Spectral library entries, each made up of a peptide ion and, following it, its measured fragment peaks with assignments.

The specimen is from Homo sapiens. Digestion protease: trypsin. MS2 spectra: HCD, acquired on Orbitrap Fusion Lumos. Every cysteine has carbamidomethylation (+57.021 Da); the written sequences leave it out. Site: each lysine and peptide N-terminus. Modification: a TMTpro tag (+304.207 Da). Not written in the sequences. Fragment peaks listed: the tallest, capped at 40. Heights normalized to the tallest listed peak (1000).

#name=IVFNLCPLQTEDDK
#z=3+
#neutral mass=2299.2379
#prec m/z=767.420
MZ | Rel. Int. | ion
----- | ----- | -----
778.477 | 1000 | b4
517.367 | 645 | b2
418.298 | 591 | b1
451.320 | 516 | y1
891.560 | 473 | b5
664.435 | 401 | b3
911.462 | 342 | y5
183.149 | 300 | PL-CO internal
1051.590 | 289 | b6
681.373 | 280 | y3
566.346 | 248 | y2
305.214 | 243 | whole tag
120.081 | 217 | F immonium
339.202 | 213 | PLQ internal
810.415 | 207 | y4
390.303 | 191 | a1
211.144 | 176 | PL internal
230.170 | 136 | 
960.581 | 134 | 
1023.595 | 130 | a6
388.288 | 125 | 
774.467 | 123 | 
1249.656 | 119 | y8
1022.497 | 108 | y6-NH3
262.118 | 105 | FN internal
750.482 | 104 | a4
863.565 | 99 | a5
371.174 | 95 | LCP internal
136.075 | 92 | 
1039.519 | 81 | y6
604.380 | 76 | 
513.802 | 75 | 
228.170 | 69 | 
511.260 | 68 | y6-H2O++
531.382 | 67 | 
212.102 | 66 | 
233.180 | 63 | 
213.087 | 63 | 
717.965 | 60 | 
1021.507 | 56 | y6-H2O
Probability correct: 99%

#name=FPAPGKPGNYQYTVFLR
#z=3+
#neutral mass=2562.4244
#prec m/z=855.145
MZ | Rel. Int. | ion
----- | ----- | -----
1357.686 | 1000 | y11
452.282 | 511 | b1
972.534 | 324 | y14++
424.287 | 292 | a1
305.214 | 247 | whole tag
620.372 | 176 | b3
1056.578 | 165 | y16++
175.118 | 149 | y1
603.878 | 131 | b6++
1944.057 | 124 | y14
230.170 | 121 | 
755.471 | 114 | PAPGK internal
388.287 | 105 | 
1089.570 | 95 | y8
587.383 | 92 | PGK internal
1260.633 | 92 | y10
1957.027 | 87 | 
1951.010 | 77 | 
926.506 | 74 | y7
798.449 | 71 | y6
1782.922 | 69 | 
451.319 | 68 | 
1787.938 | 65 | 
1340.661 | 64 | y11-NH3
1955.021 | 59 | 
560.245 | 57 | PGNYQ internal
1786.932 | 54 | 
592.376 | 53 | a3
435.270 | 51 | y3
120.080 | 50 | F immonium
1847.008 | 49 | y13
635.386 | 44 | y5
233.180 | 44 | 
559.388 | 44 | 
791.473 | 44 | 
451.280 | 42 | 
1203.618 | 42 | y9
178.320 | 41 | 
169.097 | 38 | PA internal
1202.146 | 38 | 
Probability correct: 99%

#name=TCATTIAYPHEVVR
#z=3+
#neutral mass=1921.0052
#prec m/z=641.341
MZ | Rel. Int. | ion
----- | ----- | -----
736.408 | 1000 | y6
970.508 | 578 | y8
451.319 | 547 | 
323.225 | 503 | 
764.392 | 408 | 
763.389 | 388 | 
821.414 | 385 | b5-H2O
899.472 | 378 | y7
839.424 | 377 | b5
411.211 | 359 | 
614.383 | 334 | 
136.075 | 332 | Y immonium
662.342 | 321 | 
605.321 | 283 | 
419.257 | 276 | 
490.294 | 251 | 
402.205 | 251 | 
305.214 | 221 | whole tag
230.170 | 215 | 
320.182 | 215 | y5++
637.328 | 205 | b3
368.708 | 198 | y6++
842.931 | 192 | 
745.379 | 186 | 
566.292 | 176 | b2
1023.544 | 169 | b7
639.353 | 159 | y5
502.298 | 155 | y4
720.368 | 155 | b4-H2O
1083.592 | 153 | y9
523.301 | 152 | 
637.363 | 149 | 
175.119 | 149 | y1
548.372 | 140 | 
645.425 | 135 | 
738.377 | 130 | b4
233.180 | 124 | 
1184.638 | 124 | y10
1249.686 | 119 | 
235.118 | 117 | PH internal
Probability correct: 99%